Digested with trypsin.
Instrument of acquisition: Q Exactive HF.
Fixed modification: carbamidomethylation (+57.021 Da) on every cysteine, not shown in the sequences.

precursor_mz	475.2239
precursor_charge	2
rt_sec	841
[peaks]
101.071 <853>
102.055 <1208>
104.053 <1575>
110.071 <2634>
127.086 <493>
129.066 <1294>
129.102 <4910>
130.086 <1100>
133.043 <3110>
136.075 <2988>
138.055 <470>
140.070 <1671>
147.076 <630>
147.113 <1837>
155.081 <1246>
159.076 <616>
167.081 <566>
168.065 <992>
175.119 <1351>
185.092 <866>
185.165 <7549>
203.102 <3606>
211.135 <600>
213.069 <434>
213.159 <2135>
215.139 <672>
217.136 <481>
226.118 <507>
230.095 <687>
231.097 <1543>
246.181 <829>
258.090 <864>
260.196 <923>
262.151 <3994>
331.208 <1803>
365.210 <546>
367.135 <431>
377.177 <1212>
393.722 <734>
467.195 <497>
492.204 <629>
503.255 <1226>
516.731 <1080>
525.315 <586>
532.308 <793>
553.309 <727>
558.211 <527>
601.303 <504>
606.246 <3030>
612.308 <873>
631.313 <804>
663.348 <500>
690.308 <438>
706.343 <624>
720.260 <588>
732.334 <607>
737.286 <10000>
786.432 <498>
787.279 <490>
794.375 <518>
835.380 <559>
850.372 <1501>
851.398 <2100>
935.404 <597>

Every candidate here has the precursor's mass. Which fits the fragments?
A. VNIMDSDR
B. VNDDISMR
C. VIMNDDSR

(C)
Matched b and y ion counts: 4 for A, 2 for B and 8 for C.

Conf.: almost certain, 99%
Ion assignments:
  104.053 immonium M
  175.119 y1
  185.165 a2
  213.159 b2
  262.151 y2
  377.177 y3
  492.204 y4
  606.246 y5
  720.260 y6-17
  737.286 y6
  850.372 y7